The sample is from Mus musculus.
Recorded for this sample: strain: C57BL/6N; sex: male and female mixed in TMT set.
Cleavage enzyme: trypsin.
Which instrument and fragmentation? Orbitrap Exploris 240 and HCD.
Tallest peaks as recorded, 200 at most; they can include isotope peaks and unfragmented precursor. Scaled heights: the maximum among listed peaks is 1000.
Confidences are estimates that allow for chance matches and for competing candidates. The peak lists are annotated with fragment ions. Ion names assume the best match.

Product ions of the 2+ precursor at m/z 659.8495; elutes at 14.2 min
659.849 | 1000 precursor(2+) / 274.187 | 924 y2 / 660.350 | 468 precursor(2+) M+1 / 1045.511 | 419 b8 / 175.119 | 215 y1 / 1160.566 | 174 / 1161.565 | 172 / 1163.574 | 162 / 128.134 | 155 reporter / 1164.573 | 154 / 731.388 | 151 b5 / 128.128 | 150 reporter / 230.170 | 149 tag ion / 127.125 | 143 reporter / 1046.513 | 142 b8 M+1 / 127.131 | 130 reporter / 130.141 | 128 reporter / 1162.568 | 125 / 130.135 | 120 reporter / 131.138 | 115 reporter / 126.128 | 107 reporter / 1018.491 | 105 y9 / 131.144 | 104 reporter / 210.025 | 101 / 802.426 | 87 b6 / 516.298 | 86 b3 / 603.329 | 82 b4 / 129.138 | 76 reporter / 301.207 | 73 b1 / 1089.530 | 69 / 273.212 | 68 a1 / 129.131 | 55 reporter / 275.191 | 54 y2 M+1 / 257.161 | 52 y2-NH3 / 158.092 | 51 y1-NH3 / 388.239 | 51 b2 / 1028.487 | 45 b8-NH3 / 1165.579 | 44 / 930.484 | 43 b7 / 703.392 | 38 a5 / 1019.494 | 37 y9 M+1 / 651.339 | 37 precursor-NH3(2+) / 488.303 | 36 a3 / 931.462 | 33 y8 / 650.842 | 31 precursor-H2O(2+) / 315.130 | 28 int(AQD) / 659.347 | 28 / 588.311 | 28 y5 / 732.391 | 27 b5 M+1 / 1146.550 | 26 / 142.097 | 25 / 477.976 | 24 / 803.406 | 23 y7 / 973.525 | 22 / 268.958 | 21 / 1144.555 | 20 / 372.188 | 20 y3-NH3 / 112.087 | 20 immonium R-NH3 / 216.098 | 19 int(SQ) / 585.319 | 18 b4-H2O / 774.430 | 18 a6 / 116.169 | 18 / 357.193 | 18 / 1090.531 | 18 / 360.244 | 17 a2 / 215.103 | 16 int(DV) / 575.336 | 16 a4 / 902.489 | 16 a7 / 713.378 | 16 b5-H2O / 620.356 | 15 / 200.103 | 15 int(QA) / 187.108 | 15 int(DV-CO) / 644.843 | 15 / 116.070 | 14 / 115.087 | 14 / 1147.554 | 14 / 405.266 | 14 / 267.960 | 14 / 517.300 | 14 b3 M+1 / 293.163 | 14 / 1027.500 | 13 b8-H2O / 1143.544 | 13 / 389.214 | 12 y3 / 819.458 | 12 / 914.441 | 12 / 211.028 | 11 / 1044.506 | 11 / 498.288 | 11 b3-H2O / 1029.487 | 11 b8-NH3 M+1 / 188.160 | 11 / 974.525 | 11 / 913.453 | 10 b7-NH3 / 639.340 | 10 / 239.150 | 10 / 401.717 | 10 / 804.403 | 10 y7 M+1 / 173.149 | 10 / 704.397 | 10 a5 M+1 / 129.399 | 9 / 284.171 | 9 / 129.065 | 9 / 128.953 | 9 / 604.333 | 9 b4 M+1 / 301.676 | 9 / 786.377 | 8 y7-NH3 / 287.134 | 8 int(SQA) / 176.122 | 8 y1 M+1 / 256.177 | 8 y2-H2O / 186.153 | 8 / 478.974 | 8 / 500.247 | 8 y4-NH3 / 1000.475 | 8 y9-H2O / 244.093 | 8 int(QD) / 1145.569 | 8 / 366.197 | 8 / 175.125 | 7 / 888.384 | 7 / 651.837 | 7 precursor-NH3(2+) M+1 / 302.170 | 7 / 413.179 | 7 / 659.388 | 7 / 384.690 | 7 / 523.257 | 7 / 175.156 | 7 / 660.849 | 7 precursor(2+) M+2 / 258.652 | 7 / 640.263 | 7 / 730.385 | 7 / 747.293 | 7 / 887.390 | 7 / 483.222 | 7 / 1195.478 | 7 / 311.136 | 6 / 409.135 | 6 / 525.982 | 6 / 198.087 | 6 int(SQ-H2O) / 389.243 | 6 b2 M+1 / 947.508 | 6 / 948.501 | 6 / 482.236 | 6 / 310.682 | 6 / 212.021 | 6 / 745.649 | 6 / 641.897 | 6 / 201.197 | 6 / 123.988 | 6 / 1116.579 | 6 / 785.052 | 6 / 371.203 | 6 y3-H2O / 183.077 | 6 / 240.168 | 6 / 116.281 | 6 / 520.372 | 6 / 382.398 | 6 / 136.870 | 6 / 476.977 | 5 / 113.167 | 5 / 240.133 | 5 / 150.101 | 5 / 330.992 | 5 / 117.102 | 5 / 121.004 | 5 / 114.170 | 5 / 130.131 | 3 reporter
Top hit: (+229.16)-ASQSQAQDVR
Certainty: 99%
Chemical formula: C50[13C]4H92N17[15N]O20 | Calculated monoisotopic mass: 1317.6840 Da | Share of listed intensity explained: 78% | Backbone bonds with an ion: 9 of 9 | Protein: Isocitrate dehydrogenase [NAD] subunit, mitochondrial (Idh3b, Q91VA7) | Position in protein: 34-43 | Organism: Mus musculus | Observed mass: 1317.684 Da | Termini: one end was not made by the enzyme | Order taken from the database: none